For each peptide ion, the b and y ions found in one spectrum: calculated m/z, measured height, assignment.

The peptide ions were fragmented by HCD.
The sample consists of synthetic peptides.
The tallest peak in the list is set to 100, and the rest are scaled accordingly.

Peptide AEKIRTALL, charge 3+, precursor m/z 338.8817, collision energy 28
132.102	100	y1
201.087	47	b2
245.186	4	y2
299.687	5	b5++
350.211	18	b6++
385.730	48	b7++
442.266	33	b4
442.272	33	b8++
573.372	1	y5
598.367	6	b5
686.456	2	y6
699.415	22	b6
770.452	69	b7

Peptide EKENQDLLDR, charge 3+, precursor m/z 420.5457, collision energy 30
175.119	39	y1
202.119	2	y3++
258.145	1	b2
258.661	2	y4++
290.146	48	y2
387.187	2	b3
403.230	100	y3
501.230	5	b4
516.314	46	y4
565.794	1	y9++
631.341	27	y5
744.316	10	b6
857.400	1	b7

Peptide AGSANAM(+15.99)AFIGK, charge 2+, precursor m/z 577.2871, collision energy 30
129.066	14	b2
147.113	19	y1
204.134	100	y2
216.098	36	b3
287.135	9	b4
317.218	50	y3
377.202	2	y7++
401.178	9	b5
434.223	13	y8++
464.287	26	y4
469.742	8	y9++
472.215	2	b6
513.258	6	y10++
535.324	36	y5
541.769	8	y11++
682.359	54	y6
753.396	66	y7
837.356	6	b9
867.439	91	y8
938.476	26	y9
950.440	5	b10
1025.508	12	y10
1082.530	7	y11

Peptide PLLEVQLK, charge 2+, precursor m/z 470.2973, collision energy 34
147.113	27	y1
211.144	64	b2
244.166	6	y4++
260.197	21	y2
324.228	7	b3
388.255	15	y3
453.271	13	b4
487.324	25	y4
552.339	7	b5
616.366	32	y5
680.398	7	b6
729.451	100	y6
842.535	47	y7

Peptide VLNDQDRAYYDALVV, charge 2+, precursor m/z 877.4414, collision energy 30
118.086	1	y1
213.160	22	b2
217.155	27	y2
327.203	4	b3
442.230	3	b4
456.730	2	b8++
538.262	13	b9++
619.794	5	b10++
677.307	100	b11++
685.315	2	b6
712.826	31	b12++
769.368	2	b13++
841.416	5	b7
912.453	9	b8
913.467	3	y8
1075.517	20	b9
1238.580	7	b10
1353.607	19	b11
1424.644	43	b12
1537.728	29	b13

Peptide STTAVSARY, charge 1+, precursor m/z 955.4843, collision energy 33
189.087	10	b2
290.135	17	b3
338.182	18	y2
361.172	100	b4
409.219	17	y3
460.240	38	b5
496.251	21	y4
547.272	12	b6
595.320	11	y5
666.357	13	y6
767.405	9	y7
774.410	85	b8

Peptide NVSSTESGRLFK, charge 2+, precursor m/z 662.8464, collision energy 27
147.113	10	y1
214.119	56	b2
294.181	7	y2
301.151	10	b3
388.183	1	b4
407.265	2	y3
459.717	1	b9++
469.259	2	y8++
512.775	6	y9++
516.259	2	b10++
556.291	68	y10++
605.825	14	y11++
618.273	2	b6
620.388	7	y5
705.305	2	b7
707.420	20	y6
836.462	16	y7
918.428	4	b9
937.510	22	y8
1024.542	30	y9
1031.512	10	b10
1111.574	100	y10
1178.580	11	b11

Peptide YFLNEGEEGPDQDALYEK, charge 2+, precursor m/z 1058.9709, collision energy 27
147.113	11	y1
276.155	23	y2
311.139	68	b2
424.223	18	b3
439.219	56	y3
538.266	13	b4
552.303	18	y4
568.267	1	y10++
623.340	22	y5
667.309	22	b5
697.310	3	y12++
724.330	5	b6
725.820	1	y13++
738.367	16	y6
790.342	6	y14++
847.363	10	y15++
853.373	7	b7
866.425	17	y7
903.905	21	y16++
977.439	3	y17++
981.452	5	y8
982.415	10	b8
1039.437	4	b9
1078.505	47	y9
1135.527	100	y10
1251.516	4	b11
1264.569	42	y11
1379.575	2	b12
1393.612	15	y12
1450.633	69	y13
1494.602	2	b13
1565.639	3	b14
1579.676	21	y14
1678.723	5	b15
1693.719	25	y15
1806.803	8	y16
1841.786	1	b16
1953.871	1	y17

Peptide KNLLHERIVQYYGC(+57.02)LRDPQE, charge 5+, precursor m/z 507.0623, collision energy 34
148.060	100	y1
243.145	3	b2
276.119	1	y2
303.690	1	b5++
356.229	4	b3
368.561	4	b9+++
373.172	3	y3
411.247	45	b10+++
446.262	4	b7++
465.602	6	b11+++
469.313	4	b4
502.804	5	b8++
519.956	1	b12+++
538.963	2	b13+++
552.338	22	b9++
592.307	1	b14+++
606.372	1	b5
616.367	100	b10++
644.300	1	y5
697.899	67	b11++
720.377	24	b17+++
735.415	1	b6
752.728	4	b18+++
779.430	4	b12++
807.941	5	b13++
1103.668	2	b9

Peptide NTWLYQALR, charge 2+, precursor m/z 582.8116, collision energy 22
175.119	9	y1
216.098	53	b2
288.203	8	y2
325.685	1	y5++
359.240	13	y3
382.227	1	y6++
402.177	38	b3
475.266	36	y7++
487.299	23	y4
515.261	20	b4
525.790	11	y8++
650.362	100	y5
678.325	3	b5
763.446	92	y6
806.383	1	b6
877.420	2	b7
949.525	87	y7
990.504	2	b8
1050.573	1	y8

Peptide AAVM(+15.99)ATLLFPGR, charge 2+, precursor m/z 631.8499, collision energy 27
143.081	10	b2
175.119	4	y1
232.140	4	y2
242.150	32	b3
329.193	100	y3
351.719	1	y6++
389.185	29	b4
402.242	1	y7++
437.761	1	y8++
460.222	13	b5
476.262	83	y4
511.279	15	y9++
560.813	23	y10++
589.346	58	y5
596.331	1	y11++
674.354	7	b7
702.430	33	y6
787.438	7	b8
803.477	42	y7
874.515	47	y8
934.507	3	b9
1021.550	22	y9
1031.559	1	b10
1120.618	2	y10
1191.655	1	y11

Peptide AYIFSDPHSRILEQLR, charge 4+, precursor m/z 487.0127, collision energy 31
175.119	4	y1
235.108	21	b2
288.203	1	y2
348.192	4	b3
384.560	7	y9+++
416.262	2	y3
416.911	35	y10+++
455.253	2	y11+++
464.290	1	y7++
484.264	4	y12+++
507.806	13	y8++
533.286	13	y13+++
545.304	2	y4
576.336	15	y9++
624.862	100	y10++
658.388	2	y5
682.376	11	y11++
725.892	56	y12++
771.472	1	y6
799.426	43	y13++
855.968	1	y14++

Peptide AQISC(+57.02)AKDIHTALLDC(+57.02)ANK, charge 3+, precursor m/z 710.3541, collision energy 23
147.113	3	y1
200.103	43	b2
261.156	6	y2
313.187	9	b3
400.219	3	b4
492.223	15	y4
562.779	34	b10++
571.785	14	y10++
607.250	12	y5
613.303	27	b11++
628.327	100	y11++
631.287	2	b6
648.822	24	b12++
685.840	2	y12++
705.364	42	b13++
720.334	17	y6
761.906	7	b14++
785.406	6	y14++
819.419	17	b15++
833.419	19	y7
865.422	10	y15++
874.409	55	b8
904.456	18	y8
908.938	48	y16++
934.953	3	b17++
965.480	43	y17++
987.493	7	b9
991.975	5	b18++
1005.503	26	y9
1142.562	2	y10